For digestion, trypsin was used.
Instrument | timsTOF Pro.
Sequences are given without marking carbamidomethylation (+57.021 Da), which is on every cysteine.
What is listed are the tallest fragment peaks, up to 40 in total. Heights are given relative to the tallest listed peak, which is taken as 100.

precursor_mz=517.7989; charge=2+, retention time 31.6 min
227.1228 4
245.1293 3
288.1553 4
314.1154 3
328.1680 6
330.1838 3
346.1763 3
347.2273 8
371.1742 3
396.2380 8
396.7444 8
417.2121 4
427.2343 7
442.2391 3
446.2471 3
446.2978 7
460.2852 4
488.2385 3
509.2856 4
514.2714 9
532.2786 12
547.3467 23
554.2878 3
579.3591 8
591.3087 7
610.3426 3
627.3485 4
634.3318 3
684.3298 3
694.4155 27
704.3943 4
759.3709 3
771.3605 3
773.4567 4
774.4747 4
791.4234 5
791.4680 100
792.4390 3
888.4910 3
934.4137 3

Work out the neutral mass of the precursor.
The calculation (m/z − 1.00728) × 2 returns 1033.583 Da.

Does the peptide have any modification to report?
The answer is no.

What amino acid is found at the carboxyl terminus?
K = lysine.

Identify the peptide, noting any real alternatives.
DKPFTVSIK (almost certain)

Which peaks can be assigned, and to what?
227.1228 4 none
245.1293 3 int(PF)
288.1553 4 int(TVS)
314.1154 3 none
328.1680 6 int(PFT-H2O)
330.1838 3 none
346.1763 3 int(PFT)
347.2273 8 y(3)+
371.1742 3 none
396.2380 8 y(7)++
396.7444 8 none
417.2121 4 none
427.2343 7 none
442.2391 3 none
446.2471 3 none
446.2978 7 y(4)+
460.2852 4 y(8)++
488.2385 3 none
509.2856 4 prec-NH3++
514.2714 9 none
532.2786 12 int(PFTVS)
547.3467 23 y(5)+
554.2878 3 none
579.3591 8 none
591.3087 7 none
610.3426 3 none
627.3485 4 none
634.3318 3 none
684.3298 3 none
694.4155 27 y(6)+
704.3943 4 none
759.3709 3 none
771.3605 3 none
773.4567 4 y(7)-H2O+
774.4747 4 none
791.4234 5 none
791.4680 100 y(7)+
792.4390 3 none
888.4910 3 b(8)+
934.4137 3 none

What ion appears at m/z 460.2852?
m/z 460.2852 is labelled y(8)++, which refers to the last 8 residues (KPFTVSIK), charge 2+.

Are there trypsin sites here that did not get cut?
No.